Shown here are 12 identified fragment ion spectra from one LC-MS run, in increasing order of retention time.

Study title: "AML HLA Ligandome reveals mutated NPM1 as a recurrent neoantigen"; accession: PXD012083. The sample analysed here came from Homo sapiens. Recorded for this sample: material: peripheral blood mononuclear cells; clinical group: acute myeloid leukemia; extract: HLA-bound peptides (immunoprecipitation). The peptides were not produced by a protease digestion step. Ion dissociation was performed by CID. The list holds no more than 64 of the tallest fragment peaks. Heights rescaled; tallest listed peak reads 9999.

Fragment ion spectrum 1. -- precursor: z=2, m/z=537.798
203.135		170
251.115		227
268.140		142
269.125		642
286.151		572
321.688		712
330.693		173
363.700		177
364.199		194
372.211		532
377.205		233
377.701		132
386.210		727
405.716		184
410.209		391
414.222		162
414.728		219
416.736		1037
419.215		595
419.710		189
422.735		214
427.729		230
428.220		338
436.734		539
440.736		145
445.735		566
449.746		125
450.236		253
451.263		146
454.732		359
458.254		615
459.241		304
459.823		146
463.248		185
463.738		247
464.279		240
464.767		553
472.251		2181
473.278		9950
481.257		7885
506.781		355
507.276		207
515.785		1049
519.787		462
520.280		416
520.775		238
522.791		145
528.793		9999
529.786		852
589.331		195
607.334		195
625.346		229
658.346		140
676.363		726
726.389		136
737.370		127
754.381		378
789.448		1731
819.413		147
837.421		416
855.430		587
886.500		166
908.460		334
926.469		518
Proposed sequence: ERLSRETAL, probability 0.99
Annotation:
* 268.14 = b2-H2O
* 269.13 = b2-NH3
* 286.15 = b2
* 321.69 = b5^2+
* 377.21 = b6-H2O^2+
* 386.21 = b6^2+
* 427.73 = b7-H2O^2+
* 428.22 = b7-NH3^2+
* 436.73 = b7^2+
* 463.25 = b8-H2O^2+
* 463.74 = b8-NH3^2+
* 464.77 = y8-NH3^2+
* 472.25 = b8^2+
* 473.28 = y8^2+
* 528.79 = p-H2O^2+
* 589.33 = y5
* 625.35 = b5-NH3
* 658.35 = y6-H2O
* 676.36 = y6
* 754.38 = b6-NH3
* 789.45 = y7
* 855.43 = b7-NH3
* 926.47 = b8-NH3

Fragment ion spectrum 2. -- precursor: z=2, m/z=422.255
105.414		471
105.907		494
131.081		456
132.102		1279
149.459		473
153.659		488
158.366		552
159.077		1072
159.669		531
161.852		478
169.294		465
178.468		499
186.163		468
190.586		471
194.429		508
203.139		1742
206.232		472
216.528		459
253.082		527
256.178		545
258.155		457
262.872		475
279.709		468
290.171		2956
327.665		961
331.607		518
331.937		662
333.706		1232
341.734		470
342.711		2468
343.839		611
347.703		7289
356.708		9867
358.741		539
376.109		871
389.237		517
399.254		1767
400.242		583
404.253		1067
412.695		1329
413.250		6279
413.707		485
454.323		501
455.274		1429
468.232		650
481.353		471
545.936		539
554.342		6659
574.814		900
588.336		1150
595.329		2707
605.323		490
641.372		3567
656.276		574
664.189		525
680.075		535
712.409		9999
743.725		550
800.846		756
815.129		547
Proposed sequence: VRAGAVSAL, probability 0.90; RLGQVSAL, probability 0.10
Annotation (first sequence):
* 131.08 = int. SA-CO
* 132.10 = y1
* 159.08 = int. SA
* 203.14 = y2
* 256.18 = b2
* 290.17 = y3
* 347.70 = b8-H2O^2+
* 356.71 = b8^2+
* 389.24 = y4
* 413.25 = p-H2O^2+
* 455.27 = b5
* 554.34 = b6
* 588.34 = y7
* 641.37 = b7
* 712.41 = b8

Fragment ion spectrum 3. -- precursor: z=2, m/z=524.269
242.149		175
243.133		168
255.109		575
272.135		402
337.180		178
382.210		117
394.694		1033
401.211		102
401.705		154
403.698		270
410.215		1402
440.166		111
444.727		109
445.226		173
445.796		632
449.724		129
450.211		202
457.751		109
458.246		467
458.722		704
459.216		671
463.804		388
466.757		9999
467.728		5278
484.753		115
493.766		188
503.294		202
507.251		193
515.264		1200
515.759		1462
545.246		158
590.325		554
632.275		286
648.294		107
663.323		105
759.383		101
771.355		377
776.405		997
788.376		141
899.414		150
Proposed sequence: DRWSSRQL, probability 0.99
Annotation:
* 242.15 = y2-H2O
* 243.13 = y2-NH3
* 255.11 = b2-NH3
* 272.14 = b2
* 394.69 = b6^2+
* 450.21 = b7-NH3^2+
* 457.75 = y7-H2O^2+
* 458.25 = y7-NH3^2+
* 458.72 = b7^2+
* 466.76 = y7^2+
* 503.29 = y4
* 515.26 = p-H2O^2+
* 515.76 = p-NH3^2+
* 545.25 = b4
* 590.33 = y5
* 632.28 = b5
* 759.38 = y6-NH3
* 771.36 = b6-NH3
* 776.41 = y6
* 788.38 = b6
* 899.41 = b7-NH3

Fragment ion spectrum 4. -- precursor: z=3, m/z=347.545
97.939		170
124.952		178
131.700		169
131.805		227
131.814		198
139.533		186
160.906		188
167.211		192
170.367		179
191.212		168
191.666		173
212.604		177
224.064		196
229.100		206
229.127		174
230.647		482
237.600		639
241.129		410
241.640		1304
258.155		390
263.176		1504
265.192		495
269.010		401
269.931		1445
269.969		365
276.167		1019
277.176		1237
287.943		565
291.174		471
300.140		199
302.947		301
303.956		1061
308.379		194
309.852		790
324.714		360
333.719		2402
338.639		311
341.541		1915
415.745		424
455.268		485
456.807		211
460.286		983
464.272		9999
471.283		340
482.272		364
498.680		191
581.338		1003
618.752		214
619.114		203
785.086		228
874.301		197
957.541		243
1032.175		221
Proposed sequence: LPRDVLTRA, probability 0.99
Annotation:
* 229.13 = y2-NH3
* 230.65 = y4^2+
* 241.64 = b4^2+
* 258.16 = int. TR
* 291.17 = b5^2+
* 309.85 = y8^3+
* 341.54 = p-H2O^3+
* 415.75 = y7^2+
* 455.27 = y8-H2O^2+
* 460.29 = y4
* 464.27 = y8^2+
* 482.27 = b4
* 581.34 = b5

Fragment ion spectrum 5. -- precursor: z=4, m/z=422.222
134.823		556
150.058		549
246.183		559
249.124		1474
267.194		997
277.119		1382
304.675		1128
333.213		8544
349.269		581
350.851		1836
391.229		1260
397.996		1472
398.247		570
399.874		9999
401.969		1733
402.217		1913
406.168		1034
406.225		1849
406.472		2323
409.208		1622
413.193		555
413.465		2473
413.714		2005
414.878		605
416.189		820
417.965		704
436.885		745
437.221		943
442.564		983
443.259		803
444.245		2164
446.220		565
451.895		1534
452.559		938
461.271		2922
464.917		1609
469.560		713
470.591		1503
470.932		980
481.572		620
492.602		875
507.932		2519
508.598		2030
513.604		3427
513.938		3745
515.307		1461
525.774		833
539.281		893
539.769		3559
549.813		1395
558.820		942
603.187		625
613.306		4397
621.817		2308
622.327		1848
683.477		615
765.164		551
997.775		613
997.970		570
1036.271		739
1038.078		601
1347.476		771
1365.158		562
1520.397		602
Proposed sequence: FEEM[+15.9949]RKAGIFQSVK, probability 0.99
Annotation:
* 246.18 = y2
* 249.12 = a2
* 277.12 = b2
* 304.68 = y5^2+
* 333.21 = y3
* 406.17 = b3
* 406.23 = p-CH4SO^4+
* 406.47 = p-CH4SO^4+ isotope
* 409.21 = b10^3+
* 417.97 = p-NH3^4+
* 443.26 = y4-H2O
* 444.25 = y4-NH3
* 451.90 = b11^3+
* 461.27 = y4
* 470.59 = y12^3+
* 513.60 = y13^3+
* 513.94 = y13^3+ isotope
* 539.77 = b9^2+
* 558.82 = y10-NH3^2+
* 613.31 = b10^2+

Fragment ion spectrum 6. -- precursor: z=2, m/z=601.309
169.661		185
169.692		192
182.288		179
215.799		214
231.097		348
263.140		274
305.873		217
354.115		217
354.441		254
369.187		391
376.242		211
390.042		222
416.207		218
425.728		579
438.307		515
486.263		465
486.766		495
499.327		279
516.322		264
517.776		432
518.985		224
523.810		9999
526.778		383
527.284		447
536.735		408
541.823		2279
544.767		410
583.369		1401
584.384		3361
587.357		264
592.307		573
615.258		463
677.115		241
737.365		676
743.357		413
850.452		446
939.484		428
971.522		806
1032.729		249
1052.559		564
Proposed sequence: TEGPETKPVLM, probability 0.99
Annotation:
* 231.10 = b2
* 263.14 = y2
* 486.26 = y9^2+
* 486.77 = y9^2+ isotope
* 517.78 = b10-H2O^2+
* 526.78 = b10^2+
* 527.28 = b10^2+ isotope
* 587.36 = y5
* 592.31 = p-H2O^2+
* 615.26 = b6
* 743.36 = b7
* 939.48 = b9
* 971.52 = y9
* 1052.56 = b10

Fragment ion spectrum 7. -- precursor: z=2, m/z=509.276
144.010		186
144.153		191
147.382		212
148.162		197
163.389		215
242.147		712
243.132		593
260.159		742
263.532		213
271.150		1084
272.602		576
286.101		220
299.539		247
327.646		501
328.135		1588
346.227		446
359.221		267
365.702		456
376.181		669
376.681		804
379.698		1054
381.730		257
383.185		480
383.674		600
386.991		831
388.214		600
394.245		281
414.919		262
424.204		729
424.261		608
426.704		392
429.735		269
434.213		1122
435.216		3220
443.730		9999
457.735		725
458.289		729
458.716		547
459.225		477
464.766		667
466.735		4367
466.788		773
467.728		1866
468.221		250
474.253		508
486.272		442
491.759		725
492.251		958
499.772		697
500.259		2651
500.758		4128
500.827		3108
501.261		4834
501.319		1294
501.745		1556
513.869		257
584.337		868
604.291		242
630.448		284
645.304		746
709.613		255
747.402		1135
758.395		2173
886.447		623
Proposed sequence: NRYPNLQL, probability 0.99
Annotation:
* 242.15 = y2-H2O
* 243.13 = y2-NH3
* 260.16 = y2
* 271.15 = b2
* 379.70 = b6^2+
* 434.21 = b3
* 435.22 = b7-NH3^2+
* 443.73 = b7^2+
* 500.76 = p-NH3^2+
* 501.26 = p-NH3^2+ isotope
* 584.34 = y5
* 645.30 = b5
* 747.40 = y6
* 758.40 = b6
* 886.45 = b7

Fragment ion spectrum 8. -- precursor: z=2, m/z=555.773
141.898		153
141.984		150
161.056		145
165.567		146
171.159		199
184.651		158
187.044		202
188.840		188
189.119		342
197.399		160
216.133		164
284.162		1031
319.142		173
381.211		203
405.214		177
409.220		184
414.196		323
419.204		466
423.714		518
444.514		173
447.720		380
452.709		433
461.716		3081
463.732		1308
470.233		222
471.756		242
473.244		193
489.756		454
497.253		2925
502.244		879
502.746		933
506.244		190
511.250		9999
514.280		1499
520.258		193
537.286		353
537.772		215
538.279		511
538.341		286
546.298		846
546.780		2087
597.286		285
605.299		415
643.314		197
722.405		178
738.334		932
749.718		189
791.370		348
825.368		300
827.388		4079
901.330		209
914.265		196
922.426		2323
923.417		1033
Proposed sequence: SPVPSHWMVA, probability 0.99
Annotation:
* 284.16 = b3
* 381.21 = b4
* 414.20 = y7^2+
* 452.71 = b8-H2O^2+
* 461.72 = b8^2+
* 463.73 = y8^2+
* 502.24 = b9-H2O^2+
* 502.75 = b9-H2O^2+ isotope
* 506.24 = y4
* 511.25 = b9^2+
* 605.30 = b6
* 827.39 = y7
* 922.43 = b8

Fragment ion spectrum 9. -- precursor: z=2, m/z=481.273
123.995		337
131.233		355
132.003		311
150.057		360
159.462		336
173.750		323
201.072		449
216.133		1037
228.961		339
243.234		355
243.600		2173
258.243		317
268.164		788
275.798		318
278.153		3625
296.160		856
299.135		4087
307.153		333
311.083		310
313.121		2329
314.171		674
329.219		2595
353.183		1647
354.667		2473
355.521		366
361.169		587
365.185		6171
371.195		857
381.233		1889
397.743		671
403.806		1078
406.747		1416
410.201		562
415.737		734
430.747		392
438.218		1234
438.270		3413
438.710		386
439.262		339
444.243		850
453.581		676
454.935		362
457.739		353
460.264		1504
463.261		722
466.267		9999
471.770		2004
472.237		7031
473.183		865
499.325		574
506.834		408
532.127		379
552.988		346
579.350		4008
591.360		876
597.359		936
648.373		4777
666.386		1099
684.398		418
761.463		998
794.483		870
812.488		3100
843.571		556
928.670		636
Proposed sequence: EAIGIISKM, probability 0.99
Annotation:
* 150.06 = y1
* 216.13 = int. SK
* 278.15 = y2
* 296.16 = b3-H2O
* 314.17 = b3
* 329.22 = int. ISK
* 353.18 = b4-H2O
* 365.19 = y3
* 371.20 = b4
* 381.23 = y7^2+
* 397.74 = b8-H2O^2+
* 406.75 = b8^2+
* 460.26 = y4-H2O
* 466.27 = b5-H2O
* 579.35 = b6-H2O
* 591.36 = y5
* 597.36 = b6
* 648.37 = y6
* 666.39 = b7-H2O
* 684.40 = b7
* 761.46 = y7
* 794.48 = b8-H2O
* 812.49 = b8

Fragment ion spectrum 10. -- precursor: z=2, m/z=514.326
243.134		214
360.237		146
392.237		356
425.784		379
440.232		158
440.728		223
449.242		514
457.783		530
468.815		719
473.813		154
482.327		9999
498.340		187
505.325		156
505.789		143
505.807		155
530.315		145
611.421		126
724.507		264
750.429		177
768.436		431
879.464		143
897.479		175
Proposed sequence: M[+15.9949]RLLPRLL, probability 0.90
Annotation:
* 392.24 = b6^2+
* 482.33 = p-CH4SO^2+
* 498.34 = y4
* 505.33 = p-H2O^2+
* 530.32 = b4
* 611.42 = y5
* 724.51 = y6

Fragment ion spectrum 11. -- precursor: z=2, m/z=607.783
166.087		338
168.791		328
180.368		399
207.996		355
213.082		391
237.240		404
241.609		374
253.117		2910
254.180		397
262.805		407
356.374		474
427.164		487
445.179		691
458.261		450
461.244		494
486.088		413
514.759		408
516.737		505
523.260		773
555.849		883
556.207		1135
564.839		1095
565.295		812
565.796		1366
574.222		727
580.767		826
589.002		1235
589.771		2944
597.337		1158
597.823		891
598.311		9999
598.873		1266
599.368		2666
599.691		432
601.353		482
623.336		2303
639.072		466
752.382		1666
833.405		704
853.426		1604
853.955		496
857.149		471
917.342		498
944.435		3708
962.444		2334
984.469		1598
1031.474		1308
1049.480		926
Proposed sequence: ETMTEKLESF, probability 0.99
Annotation:
* 166.09 = y1
* 253.12 = y2
* 445.18 = b4-H2O
* 458.26 = int. KLES
* 516.74 = b9-NH3^2+
* 574.22 = b5-H2O
* 623.34 = y5
* 752.38 = y6
* 833.41 = b7
* 853.43 = y7
* 944.44 = b8-H2O
* 962.44 = b8
* 984.47 = y8
* 1031.47 = b9-H2O
* 1049.48 = b9

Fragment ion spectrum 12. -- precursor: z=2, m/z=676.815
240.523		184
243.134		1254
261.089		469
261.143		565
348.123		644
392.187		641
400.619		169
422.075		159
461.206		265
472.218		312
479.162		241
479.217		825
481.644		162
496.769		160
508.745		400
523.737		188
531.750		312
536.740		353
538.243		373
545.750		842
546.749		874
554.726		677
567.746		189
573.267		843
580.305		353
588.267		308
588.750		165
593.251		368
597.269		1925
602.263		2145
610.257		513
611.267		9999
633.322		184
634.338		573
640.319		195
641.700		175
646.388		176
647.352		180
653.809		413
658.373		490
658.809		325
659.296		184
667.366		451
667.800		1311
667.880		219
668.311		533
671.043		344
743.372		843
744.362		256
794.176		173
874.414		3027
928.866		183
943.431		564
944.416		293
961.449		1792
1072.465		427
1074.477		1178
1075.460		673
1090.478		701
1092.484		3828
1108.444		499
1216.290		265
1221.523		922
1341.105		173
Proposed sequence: LSLHEYMSMEL, probability 0.99
Annotation:
* 243.13 = y2-H2O
* 261.09 = int. ME
* 261.14 = y2
* 348.12 = int. SME
* 392.19 = y3
* 461.21 = y4-H2O
* 472.22 = b8-H2O^2+
* 479.16 = int. MSME
* 479.22 = y4
* 546.75 = b9^2+
* 567.75 = y9-H2O^2+
* 580.31 = b5
* 602.26 = b10-H2O^2+
* 610.26 = y5
* 611.27 = b10^2+
* 667.80 = p-H2O^2+
* 668.31 = p-NH3^2+
* 743.37 = b6
* 874.41 = b7
* 943.43 = b8-H2O
* 961.45 = b8
* 1074.48 = b9-H2O
* 1092.48 = b9
* 1221.52 = b10